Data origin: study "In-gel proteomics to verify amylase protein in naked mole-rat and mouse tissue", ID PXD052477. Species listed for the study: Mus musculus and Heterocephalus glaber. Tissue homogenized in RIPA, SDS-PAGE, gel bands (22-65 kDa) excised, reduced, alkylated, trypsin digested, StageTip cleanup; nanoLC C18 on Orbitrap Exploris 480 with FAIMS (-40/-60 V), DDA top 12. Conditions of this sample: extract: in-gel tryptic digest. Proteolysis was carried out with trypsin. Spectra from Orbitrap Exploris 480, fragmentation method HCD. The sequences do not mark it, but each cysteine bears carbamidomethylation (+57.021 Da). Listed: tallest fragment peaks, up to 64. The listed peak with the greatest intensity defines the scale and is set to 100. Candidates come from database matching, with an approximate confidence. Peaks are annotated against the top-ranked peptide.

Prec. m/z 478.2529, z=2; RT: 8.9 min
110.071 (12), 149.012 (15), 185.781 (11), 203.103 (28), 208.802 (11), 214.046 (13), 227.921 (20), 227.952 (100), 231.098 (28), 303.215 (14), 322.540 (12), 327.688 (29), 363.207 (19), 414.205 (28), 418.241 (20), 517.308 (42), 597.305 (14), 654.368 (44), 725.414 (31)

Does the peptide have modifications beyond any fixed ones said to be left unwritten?
No, none.

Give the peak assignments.
303.215 [y2 +RK]; 418.241 [y3 +D]; 517.308 [y4 +V]; 654.368 [y5 +H]; 327.688 [y5(2+)]; 725.414 [y6 +A]; 363.207 [y6(2+)]; 231.098 [b2 +TE]; 203.103 [a2]; 110.071 [imm(H)]

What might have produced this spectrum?
- TEAHVDRK 0.99

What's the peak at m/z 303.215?
The m/z 303.215 peak is y2, meaning the last 2 residues (RK), charge 1+.

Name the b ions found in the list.
b2.

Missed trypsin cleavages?
Yes, 1: after R7.

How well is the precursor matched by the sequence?
+3.1 ppm, based on a calculated m/z of 478.2514.